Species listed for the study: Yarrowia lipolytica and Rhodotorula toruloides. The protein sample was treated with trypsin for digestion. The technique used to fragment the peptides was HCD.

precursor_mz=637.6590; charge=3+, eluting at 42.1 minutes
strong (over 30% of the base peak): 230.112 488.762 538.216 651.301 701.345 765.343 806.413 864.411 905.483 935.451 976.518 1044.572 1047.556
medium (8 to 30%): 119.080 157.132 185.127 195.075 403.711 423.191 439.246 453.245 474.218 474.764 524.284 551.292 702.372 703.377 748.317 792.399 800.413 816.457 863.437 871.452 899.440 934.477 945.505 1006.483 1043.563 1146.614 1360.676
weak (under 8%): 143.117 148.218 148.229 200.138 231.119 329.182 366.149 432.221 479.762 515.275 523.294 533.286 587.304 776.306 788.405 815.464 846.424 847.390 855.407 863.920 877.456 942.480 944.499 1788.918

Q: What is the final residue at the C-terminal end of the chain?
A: K = lysine.

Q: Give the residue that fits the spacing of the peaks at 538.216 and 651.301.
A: The spacing of 113.085 matches leucine or isoleucine (L/I), whose residue mass is 113.084.

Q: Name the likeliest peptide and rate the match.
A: LAQTHPSAVAAVNLDM[Oxidation]EK
ID confidence: high, 99%
Alternatives: none found

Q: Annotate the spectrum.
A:
a(2)	157.132
b(2)	185.127
b(8)^2+	403.711
y(3)	423.191
b(9)^2+	453.245
y(4)-CH4SO	474.218
b(10)-H2O^2+	479.762
b(10)^2+	488.762
b(11)-H2O^2+	515.275
a(5)	523.294
b(11)^2+	524.284
b(5)-H2O	533.286
y(4)	538.216
b(5)	551.292
y(5)-CH4SO	587.304
y(5)	651.301
y(6)-CH4SO	701.345
y(6)-NH3	748.317
y(6)	765.343
b(8)-H2O	788.405
y(7)-CH4SO	800.413
b(8)	806.413
y(7)-NH3	847.390
y(16)-NH3^2+	855.407
y(16)^2+	863.920
y(7)	864.411
y(8)-CH4SO	871.452
y(17)^2+	899.440
b(9)	905.483
y(8)	935.451
b(10)	976.518
y(9)	1006.483
b(11)	1047.556
b(12)	1146.614
y(13)	1360.676
Likely interfering peptide: TQVELENQIAK (2+), giving b(2) 230.112, b(3) 329.182, y(6) 702.372, y(7) 815.464, y(8) 944.499